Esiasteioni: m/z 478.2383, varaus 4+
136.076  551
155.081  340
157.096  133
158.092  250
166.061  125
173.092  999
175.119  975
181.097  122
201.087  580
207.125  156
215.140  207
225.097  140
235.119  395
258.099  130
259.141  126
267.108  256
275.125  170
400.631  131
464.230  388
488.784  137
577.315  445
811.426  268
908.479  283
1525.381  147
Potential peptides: {"AELPTEHHSPPHLSAMR": "90%"}
Monoisotopic mass: 1908.9265 Da
Matched intensity: 71%
Bonds covered: 6 of 16
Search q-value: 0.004
Observed mass: 1908.924 Da
Identified fragments: 175.119 y1; 464.230 y4; 577.315 y5; 811.426 y7; 908.479 y8; 201.087 b2; 158.092 y1-NH3; 173.092 a2; 207.125 internal-PH-CO; 225.097 internal-HS; 235.119 internal-PH; 267.108 internal-EH; 275.125 internal-HH

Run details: The protease here was trypsin. The spectra were recorded with HCD fragmentation.